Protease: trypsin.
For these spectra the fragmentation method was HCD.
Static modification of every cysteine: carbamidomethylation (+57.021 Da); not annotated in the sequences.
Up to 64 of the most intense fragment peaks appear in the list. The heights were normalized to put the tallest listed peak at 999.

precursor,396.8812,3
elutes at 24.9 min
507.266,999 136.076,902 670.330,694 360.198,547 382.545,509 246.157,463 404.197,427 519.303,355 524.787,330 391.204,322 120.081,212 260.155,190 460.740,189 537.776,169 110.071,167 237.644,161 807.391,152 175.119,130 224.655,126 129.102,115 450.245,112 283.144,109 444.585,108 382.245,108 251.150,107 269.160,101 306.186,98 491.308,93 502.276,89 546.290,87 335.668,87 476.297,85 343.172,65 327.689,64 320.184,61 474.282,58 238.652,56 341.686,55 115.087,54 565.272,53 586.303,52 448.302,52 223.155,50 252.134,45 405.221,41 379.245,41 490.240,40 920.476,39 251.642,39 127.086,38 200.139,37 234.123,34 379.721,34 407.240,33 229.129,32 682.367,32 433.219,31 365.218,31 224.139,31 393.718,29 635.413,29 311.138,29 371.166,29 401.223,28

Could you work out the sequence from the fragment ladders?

The 3+ precursor ion, m/z 396.8812, has neutral mass 1187.622 Da.

y ladder, starting at 19.018 for water plus a proton, read from the C-terminus:
y1 175.119: +156.101 = R
y2 246.157: +71.038 = A
y3 360.198: +114.041 = N
y4 507.266: +147.068 = F
y5 670.330: +163.064 = Y
y6 807.391: +137.061 = H
y7 920.476: +113.085 = L/I
What remains between the final y ion and the whole peptide (MH+)? 268.15 = a gap that this step does not resolve

b ions: N-terminus first, starting mass one proton (1.007):
b? 269.160: +268.153 = a gap that this step does not resolve
b? 382.245: +113.085 = L/I
b? 519.303: +137.058 = H
b? 682.367: +163.064 = Y

Sequence with mass gaps: [gap 268.153]LHYFNAR. I and L are not distinguished.

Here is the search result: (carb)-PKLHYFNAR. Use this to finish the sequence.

- (carb)-PK: calculated 268.154, observed 268.153
Whole peptide: calculated 1187.620 Da, measured 1187.622.

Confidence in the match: very high, 99%
Peaks accounted for: 507.266: y4 | 136.076: Imm-Y | 670.330: y5 | 360.198: y3 | 246.157: y2 | 404.197: y6^2 | 519.303: b4 | 524.787: y8^2 | 391.204: precursor-17^3 | 120.081: Imm-F | 260.155: b4^2 | 460.740: y7^2 | 110.071: Imm-H | 807.391: y6 | 175.119: y1 | 283.144: YF-28 internal | 382.245: b3 | 251.150: b2-18 | 269.160: b2 | 491.308: a4 | 502.276: b4-17 | 335.668: y5^2 | 343.172: y3-17 | 341.686: b5^2 | 252.134: b2-17 | 379.245: KLH internal | 490.240: y4-17 | 920.476: y7 | 251.642: b4-17^2 | 229.129: y2-17 | 682.367: b5 | 365.218: b3-17 | 311.138: YF internal